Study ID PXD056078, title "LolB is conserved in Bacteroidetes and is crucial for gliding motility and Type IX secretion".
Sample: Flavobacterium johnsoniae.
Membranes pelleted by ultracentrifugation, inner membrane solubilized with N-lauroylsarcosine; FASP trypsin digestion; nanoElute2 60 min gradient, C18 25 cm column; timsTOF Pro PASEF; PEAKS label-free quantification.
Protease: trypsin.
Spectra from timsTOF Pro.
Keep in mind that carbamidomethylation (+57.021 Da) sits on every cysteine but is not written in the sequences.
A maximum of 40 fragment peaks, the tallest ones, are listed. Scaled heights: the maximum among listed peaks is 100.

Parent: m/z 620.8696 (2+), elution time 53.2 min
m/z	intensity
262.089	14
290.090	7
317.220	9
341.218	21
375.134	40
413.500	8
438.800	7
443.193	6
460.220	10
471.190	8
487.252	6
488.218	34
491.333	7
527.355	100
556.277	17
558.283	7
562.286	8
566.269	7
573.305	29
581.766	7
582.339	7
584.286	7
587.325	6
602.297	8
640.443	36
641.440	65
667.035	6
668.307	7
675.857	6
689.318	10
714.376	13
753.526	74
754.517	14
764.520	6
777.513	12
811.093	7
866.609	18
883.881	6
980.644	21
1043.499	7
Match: MENLIIPLLGK
Confidence: firm
Mods: none; Molecular formula: C57H101N13O15S; Calculated mass: 1239.7261 Da; Precursor mass error: -1.2 ppm; Explained intensity: 56%; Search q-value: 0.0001; Protein: Uncharacterized protein (Fjoh_4277, A5FBX6); Species: Flavobacterium johnsoniae; Measured neutral mass: 1239.725 Da
Annotated peaks: 317.22 [y3] | 527.36 [y5] | 640.44 [y6] | 753.53 [y7] | 866.61 [y8] | 980.64 [y9] | 375.13 [b3] | 488.22 [b4] | 714.38 [b6] | 471.19 [b4-NH3] | 460.22 [a4] | 341.22 [internal-NLI]